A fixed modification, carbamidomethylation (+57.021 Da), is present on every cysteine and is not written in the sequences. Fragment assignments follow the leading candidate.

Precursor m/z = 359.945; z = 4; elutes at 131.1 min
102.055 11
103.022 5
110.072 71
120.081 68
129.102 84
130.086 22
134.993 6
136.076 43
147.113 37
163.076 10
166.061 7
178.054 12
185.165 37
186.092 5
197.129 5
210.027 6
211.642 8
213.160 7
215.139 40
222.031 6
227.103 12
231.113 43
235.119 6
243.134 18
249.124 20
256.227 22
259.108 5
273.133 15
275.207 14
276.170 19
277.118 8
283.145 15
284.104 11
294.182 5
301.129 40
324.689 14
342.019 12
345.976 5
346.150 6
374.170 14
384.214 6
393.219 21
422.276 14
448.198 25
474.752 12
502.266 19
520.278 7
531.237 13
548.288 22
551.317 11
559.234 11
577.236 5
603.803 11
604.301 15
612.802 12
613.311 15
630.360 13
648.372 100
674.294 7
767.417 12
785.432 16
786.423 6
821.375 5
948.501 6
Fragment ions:
  648.372 y5
  129.102 y1-H2O
  110.072 immonium H
  120.081 immonium F
  136.076 immonium Y
  301.129 int(YH)
  215.139 int(LE-CO)
  185.165 a2
  147.113 y1
  448.198 int(FYH)
  548.288 y8(2+)
  130.086 y1-NH3
  393.219 y6(2+)
  249.124 int(EF-CO)
  276.170 int(FK)
  502.266 int(PEFK)
  243.134 int(LE)
  785.432 y6
  273.133 int(YH-CO)
  604.301 y9-NH3(2+)
  324.689 y5(2+)
  275.207 y2
  374.170 int(PEF)
  422.276 y3
  630.360 y5-H2O
  474.752 y7(2+)
  227.103 int(PE)
  612.802 y9(2+)
  767.417 y6-H2O
  603.803 y9-H2O(2+)
  551.317 y4
  102.055 immonium E
  277.118 int(EF)
  211.642 y3(2+)
  213.160 b2
  384.214 y6-H2O(2+)
  235.119 int(HP)
  948.501 y7
  259.108 int(EF-H2O)
Proposed peptide: VLEFYHPEFKK (99%)
Chemical formula: C71H101N15O17
Calculated mass: 1435.7500 Da
Backbone bonds with an ion: 9 of 10
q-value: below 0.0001
Source protein: UPF0473 protein SAV1615 (SAV1615, Q99TN4)
Protein's organism: Staphylococcus aureus
Measured neutral mass: 1435.751 Da
Order taken from the database: V1-L2

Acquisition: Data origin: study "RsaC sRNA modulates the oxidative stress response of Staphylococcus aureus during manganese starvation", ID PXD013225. The origin of the sample is Staphylococcus aureus. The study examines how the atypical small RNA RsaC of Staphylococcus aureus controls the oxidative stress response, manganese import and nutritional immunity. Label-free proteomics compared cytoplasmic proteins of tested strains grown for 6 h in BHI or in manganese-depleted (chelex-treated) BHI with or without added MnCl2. The sample: material: cytoplasmic proteins; method: label-free nanoLC-MS/MS. The peptides result from digestion with trypsin.